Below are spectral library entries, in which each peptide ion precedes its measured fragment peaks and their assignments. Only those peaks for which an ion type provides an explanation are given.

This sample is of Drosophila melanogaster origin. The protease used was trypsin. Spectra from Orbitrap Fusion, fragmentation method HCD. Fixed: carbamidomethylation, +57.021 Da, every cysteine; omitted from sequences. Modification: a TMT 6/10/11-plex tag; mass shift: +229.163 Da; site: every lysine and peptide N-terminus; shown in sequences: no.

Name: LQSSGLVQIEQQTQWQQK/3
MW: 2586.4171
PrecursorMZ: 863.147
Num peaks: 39
159.09 10 imm W
212.10 8 int QT-H2O
214.15 8 int QI-CO
228.13 13 int VQ
230.11 10 int QT
230.17 30 whole tag
240.10 19 int EQ-H2O
242.15 5 int QI
243.13 6 int IE
257.12 7 int QQ
258.11 6 int EQ
315.26 4 a1
343.25 5 b1
371.19 5 int QIE
376.28 34 y1
471.31 9 b2
487.31 8 y2-NH3
504.33 41 y2
558.35 8 b3
614.38 5 y3-H2O
615.37 14 y3-NH3
632.39 36 y3
645.38 7 b4
702.40 49 b5
787.49 19 a6
815.48 100 b6
818.47 31 y4
886.56 5 a7
914.55 57 b7
929.51 7 y5-NH3
946.53 9 y5
1014.62 6 a8
1042.61 60 b8
1047.58 17 y6
1155.69 10 b9
1158.61 5 y7-NH3
1284.74 13 b10
1412.80 4 b11
1413.80 5 b11 iso1
Estimated confidence: 99%

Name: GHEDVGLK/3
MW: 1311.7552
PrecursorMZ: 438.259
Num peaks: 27
110.07 20 imm H
212.63 30 b2++
217.08 2 int ED-CO
227.07 5 int ED-H2O
230.17 33 whole tag
245.08 4 int ED
259.20 2 a1
277.15 27 b3++
287.19 15 b1
325.66 8 b4-H2O++
334.66 100 b4++
376.27 53 y1
384.20 2 b5++
396.25 17 a2
403.70 2 b6-H2O++
412.71 4 b6++
424.25 59 b2
489.36 18 y2
525.30 4 a3
546.38 58 y3
553.29 10 b3
645.45 8 y4
650.31 2 b4-H2O
668.32 34 b4
760.48 4 y5
767.39 2 b5
824.41 4 b6
Estimated confidence: 99%

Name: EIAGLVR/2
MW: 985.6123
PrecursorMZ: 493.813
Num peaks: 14
112.09 10 imm R-NH3
158.09 30 y1-NH3
175.12 100 y1
230.17 46 whole tag
257.16 10 y2-NH3
331.22 12 a1
359.21 23 b1
472.30 12 b2
515.33 10 y5
543.33 14 b3
600.35 65 b4
628.41 20 y6
685.44 18 a5
713.44 35 b5
Estimated confidence: 99%

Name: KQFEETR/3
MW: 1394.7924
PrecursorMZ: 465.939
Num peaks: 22
112.09 16 imm R-NH3
120.08 17 imm F
158.09 24 y1-NH3
175.12 58 y1
230.17 50 whole tag
259.14 15 y2-NH3
276.17 100 y2
277.12 4 int FE
294.22 14 b1++
358.25 27 b2++
405.21 15 y3
431.78 22 b3++
459.93 4 parent-H2O+++
496.30 59 b4++
534.25 9 y4
560.82 49 b5++
587.43 4 b1
602.34 4 b6-H2O++
681.32 14 y5
791.37 4 y6-H2O
792.35 7 y6-NH3
809.38 16 y6
Estimated confidence: 99%

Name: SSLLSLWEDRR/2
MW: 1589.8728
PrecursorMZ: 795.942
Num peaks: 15
158.09 13 y1-NH3
175.12 100 y1
230.17 76 whole tag
313.21 16 y2-H2O
317.20 15 b1
331.22 43 y2
489.32 13 a3
517.32 23 b3
630.40 34 b4
699.42 13 b5-H2O
717.43 50 b5
786.94 37 parent-H2O++
787.43 31 parent-NH3++
1145.64 12 b8
1260.66 37 b9
Estimated confidence: 99%